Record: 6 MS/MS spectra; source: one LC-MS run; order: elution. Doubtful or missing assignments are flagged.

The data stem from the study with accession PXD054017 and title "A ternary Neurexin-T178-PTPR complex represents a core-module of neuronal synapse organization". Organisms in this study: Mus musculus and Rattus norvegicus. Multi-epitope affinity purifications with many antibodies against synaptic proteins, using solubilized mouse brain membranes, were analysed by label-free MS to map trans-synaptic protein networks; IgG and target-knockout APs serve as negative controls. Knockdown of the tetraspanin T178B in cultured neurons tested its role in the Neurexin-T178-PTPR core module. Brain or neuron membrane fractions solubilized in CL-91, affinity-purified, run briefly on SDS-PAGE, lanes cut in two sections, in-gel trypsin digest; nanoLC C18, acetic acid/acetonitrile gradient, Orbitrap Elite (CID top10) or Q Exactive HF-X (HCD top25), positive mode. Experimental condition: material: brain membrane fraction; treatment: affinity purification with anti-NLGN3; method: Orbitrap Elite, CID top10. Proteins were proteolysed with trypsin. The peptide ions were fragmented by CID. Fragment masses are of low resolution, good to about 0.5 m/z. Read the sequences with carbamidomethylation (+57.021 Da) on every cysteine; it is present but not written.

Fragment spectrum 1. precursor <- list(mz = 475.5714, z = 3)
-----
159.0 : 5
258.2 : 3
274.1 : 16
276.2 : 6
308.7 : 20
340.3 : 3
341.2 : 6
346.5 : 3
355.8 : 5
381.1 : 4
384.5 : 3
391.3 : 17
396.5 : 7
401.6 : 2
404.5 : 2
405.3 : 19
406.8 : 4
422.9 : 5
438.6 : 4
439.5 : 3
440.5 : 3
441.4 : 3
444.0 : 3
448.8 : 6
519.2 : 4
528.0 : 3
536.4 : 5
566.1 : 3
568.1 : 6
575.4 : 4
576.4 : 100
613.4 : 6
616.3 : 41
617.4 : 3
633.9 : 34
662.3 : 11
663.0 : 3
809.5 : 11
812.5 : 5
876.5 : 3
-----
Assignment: TGDPNKPVPQDT[Formyl]K
Confidence: probable
Annotated peaks: 276.2 y2 +T[Formyl]K, 391.3 y3 +D, 616.3 y5 +PQ, 308.7 y5²⁺, 812.5 y7 +PV, 406.8 y7²⁺, 528.0 y9²⁺ +NK, 576.4 y10²⁺ +P, 633.9 y11²⁺ +D, 662.3 y12²⁺ +G, 274.1 b3 +TGD, 613.4 b6 +PNK, 355.8 b7²⁺ +P, 809.5 b8 +V, 405.3 b8²⁺, 575.4 b11²⁺ +PQD, 258.2 y2-H2O, 617.4 y5 M+1

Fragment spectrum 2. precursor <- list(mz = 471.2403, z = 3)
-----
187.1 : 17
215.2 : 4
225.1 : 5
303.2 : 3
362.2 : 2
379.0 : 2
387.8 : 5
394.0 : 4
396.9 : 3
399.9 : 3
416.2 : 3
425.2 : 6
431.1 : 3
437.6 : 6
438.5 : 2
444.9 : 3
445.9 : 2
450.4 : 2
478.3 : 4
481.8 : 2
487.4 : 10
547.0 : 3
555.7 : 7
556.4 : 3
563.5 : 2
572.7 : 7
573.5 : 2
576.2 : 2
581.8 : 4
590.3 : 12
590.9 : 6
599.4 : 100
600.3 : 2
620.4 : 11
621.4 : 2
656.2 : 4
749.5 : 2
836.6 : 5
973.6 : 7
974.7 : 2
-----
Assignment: TLSHHSEGLFQR
Confidence: confident
Annotated peaks: 303.2 y2 +QR, 450.4 y3 +F, 563.5 y4 +L, 620.4 y5 +G, 749.5 y6 +E, 836.6 y7 +S, 973.6 y8 +H, 487.4 y8²⁺, 599.4 y10²⁺ +SH, 215.2 b2 +TL, 576.2 b5 +SHH, 396.9 b7²⁺ +SE, 425.2 b8²⁺ +G, 481.8 b9²⁺ +L, 478.3 y8-H2O²⁺, 590.3 y10-H2O²⁺, 387.8 b7-H2O²⁺, 416.2 b8-H2O²⁺, 187.1 a2, 621.4 y5 M+1, 974.7 y8 M+1

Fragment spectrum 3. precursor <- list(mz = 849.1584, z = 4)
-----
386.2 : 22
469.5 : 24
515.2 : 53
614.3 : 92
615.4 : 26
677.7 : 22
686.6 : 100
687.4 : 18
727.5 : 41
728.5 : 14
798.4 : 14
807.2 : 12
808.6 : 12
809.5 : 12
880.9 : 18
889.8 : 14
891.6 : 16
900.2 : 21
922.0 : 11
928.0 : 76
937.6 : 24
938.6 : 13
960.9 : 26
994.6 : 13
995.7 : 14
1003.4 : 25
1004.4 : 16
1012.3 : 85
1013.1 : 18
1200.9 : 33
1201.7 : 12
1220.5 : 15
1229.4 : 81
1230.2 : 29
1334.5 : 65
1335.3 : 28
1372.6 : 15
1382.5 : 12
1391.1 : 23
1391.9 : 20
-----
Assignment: RPAISPAYSNENAPGSWN[Deamidated]GDQDAGPLLVENPR
Confidence: possible
Other possibilities: RPAISPAYSNENAPGSWNGDQ[Deamidated]DAGPLLVENPR, unlikely; RPAISPAYSNEN[Deamidated]APGSWNGDQDAGPLLVENPR, unlikely; RPAISPAYSN[Deamidated]ENAPGSWNGDQDAGPLLVENPR, unlikely
Positional isomers that this scan does not fully resolve.
Annotated peaks (first sequence): 386.2 y3 +NPR, 515.2 y4 +E, 614.3 y5 +V, 727.5 y6 +L, 937.6 y8 +PL, 469.5 y8²⁺, 994.6 y9 +G, 891.6 y16²⁺, 1012.3 y19²⁺ +PGS, 686.6 b13²⁺, 807.2 b16²⁺ +PGS, 900.2 b17²⁺ +W, 1200.9 b23²⁺, 1229.4 b24²⁺ +G, 1334.5 b26²⁺ +PL, 1391.1 b27²⁺ +L, 1220.5 b24-NH3²⁺ or b24-H2O²⁺, 615.4 y5 M+1, 728.5 y6 M+1, 938.6 y8 M+1

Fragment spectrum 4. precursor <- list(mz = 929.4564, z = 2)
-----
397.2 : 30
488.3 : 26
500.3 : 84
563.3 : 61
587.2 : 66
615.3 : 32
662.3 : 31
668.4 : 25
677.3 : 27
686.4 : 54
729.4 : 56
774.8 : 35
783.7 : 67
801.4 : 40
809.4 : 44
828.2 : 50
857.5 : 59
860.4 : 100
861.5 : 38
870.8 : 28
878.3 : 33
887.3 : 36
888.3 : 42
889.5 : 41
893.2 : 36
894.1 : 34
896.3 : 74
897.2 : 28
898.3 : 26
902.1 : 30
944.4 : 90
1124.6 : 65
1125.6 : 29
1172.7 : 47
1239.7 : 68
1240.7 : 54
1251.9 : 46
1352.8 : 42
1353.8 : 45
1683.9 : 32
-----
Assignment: [Formyl]-VTCVVVDISQNDPEVR
Confidence: likely
Other possibilities: VT[Formyl]CVVVDISQNDPEVR, unlikely
Positional isomers that this scan does not fully resolve.
Annotated peaks (first sequence): 500.3 y4, 615.3 y5 +D, 729.4 y6 +N, 857.5 y7 +Q, 944.4 y8 +S, 1172.7 y10 +DI, 488.3 b4, 587.2 b5 +V, 686.4 b6 +V, 801.4 b7 +D, 1683.9 b15, 668.4 b6-H2O, 677.3 y12-H2O²⁺ or y12-NH3²⁺

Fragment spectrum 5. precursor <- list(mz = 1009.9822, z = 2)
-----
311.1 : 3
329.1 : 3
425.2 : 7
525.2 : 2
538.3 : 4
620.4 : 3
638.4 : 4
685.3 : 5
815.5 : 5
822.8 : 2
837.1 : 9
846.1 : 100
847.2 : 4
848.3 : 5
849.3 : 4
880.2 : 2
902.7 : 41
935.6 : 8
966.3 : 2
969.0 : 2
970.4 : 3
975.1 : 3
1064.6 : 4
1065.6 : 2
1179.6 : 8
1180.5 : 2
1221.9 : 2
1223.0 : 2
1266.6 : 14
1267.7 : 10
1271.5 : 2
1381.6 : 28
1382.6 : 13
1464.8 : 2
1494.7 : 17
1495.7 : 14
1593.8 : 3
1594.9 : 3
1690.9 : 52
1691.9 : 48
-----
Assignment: NTLPVLDSDESYFLYS[Formyl]K
Confidence: probable
Annotated peaks: 425.2 y3 +YS[Formyl]K, 538.3 y4 +L, 685.3 y5 +F, 848.3 y6 +Y, 935.6 y7 +S, 1064.6 y8 +E, 1179.6 y9 +D, 1266.6 y10 +S, 1381.6 y11 +D, 1494.7 y12 +L, 1593.8 y13 +V, 1690.9 y14 +P, 846.1 y14²⁺, 902.7 y15²⁺ +L, 329.1 b3 +NTL, 525.2 b5 +PV, 638.4 b6 +L, 837.1 y14-H2O²⁺, 311.1 b3-H2O, 620.4 b6-H2O, 1464.8 b13-NH3, 1065.6 y8 M+1, 1180.5 y9 M+1, 1267.7 y10 M+1, 1382.6 y11 M+1, 1495.7 y12 M+1, 1691.9 y14 M+1

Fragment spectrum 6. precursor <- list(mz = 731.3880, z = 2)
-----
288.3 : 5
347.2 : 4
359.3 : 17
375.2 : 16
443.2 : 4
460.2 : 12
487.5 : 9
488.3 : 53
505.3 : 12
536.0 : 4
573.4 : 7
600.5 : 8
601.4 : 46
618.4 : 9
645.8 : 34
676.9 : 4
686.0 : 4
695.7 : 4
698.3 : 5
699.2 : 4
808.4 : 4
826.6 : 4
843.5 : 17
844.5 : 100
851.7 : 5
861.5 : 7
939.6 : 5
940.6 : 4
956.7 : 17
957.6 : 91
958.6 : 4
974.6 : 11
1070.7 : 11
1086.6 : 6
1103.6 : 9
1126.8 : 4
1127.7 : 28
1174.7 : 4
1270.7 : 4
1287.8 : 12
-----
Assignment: GNYGLLDQIQ[Deamidated]ALR
Confidence: confident
Annotated peaks: 288.3 y2 +LR, 359.3 y3 +A, 488.3 y4 +Q[Deamidated], 601.4 y5 +I, 844.5 y7 +DQ, 957.6 y8 +L, 1070.7 y9 +L, 536.0 y9²⁺, 1127.7 y10 +G, 645.8 y11²⁺ +Y, 505.3 b5, 618.4 b6 +L, 861.5 b8 +DQ, 974.6 b9 +I, 1103.6 b10 +Q[Deamidated], 1174.7 b11 +A, 1287.8 b12 +L, 826.6 y7-H2O, 939.6 y8-H2O, 375.2 b4-NH3, 600.5 b6-H2O, 843.5 b8-H2O, 956.7 b9-H2O, 1086.6 b10-NH3, 1270.7 b12-NH3, 958.6 y8 M+1